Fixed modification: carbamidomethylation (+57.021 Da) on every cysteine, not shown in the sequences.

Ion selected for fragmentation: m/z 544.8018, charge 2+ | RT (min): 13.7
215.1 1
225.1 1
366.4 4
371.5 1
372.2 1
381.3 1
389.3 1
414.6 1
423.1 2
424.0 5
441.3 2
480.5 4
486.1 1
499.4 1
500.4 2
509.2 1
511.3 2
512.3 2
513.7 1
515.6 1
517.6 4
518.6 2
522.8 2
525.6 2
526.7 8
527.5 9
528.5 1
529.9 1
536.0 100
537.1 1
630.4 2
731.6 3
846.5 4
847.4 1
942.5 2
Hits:
1. EIDTLKQNK [0.99]
Mods: none | Error: +1.6 ppm | Protein's organism: Mus musculus | Neutral mass: 1087.589 Da | Order not fixed by the main ion series: T4-L5, K6-K9
Ions assigned:
precursor-H2O²⁺	536.0
y7²⁺	424.0
y8²⁺	480.5
y7	846.5
y6²⁺	366.4
y4	517.6
y6	731.6
b4-H2O	441.3
y7 isotope	847.4

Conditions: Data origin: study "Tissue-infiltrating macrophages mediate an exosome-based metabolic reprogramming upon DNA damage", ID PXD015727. The sample is from Mus musculus. Sample details: run type: fraction series; material: bone marrow-derived macrophage conditioned medium; medium: serum-free medium; time: 24 hours culture; extract: SDS-PAGE gel slices, in-gel trypsin digest. Digestion enzyme: trypsin. MS used: LTQ Orbitrap. The fragment scans are low resolution (about ±0.5 m/z).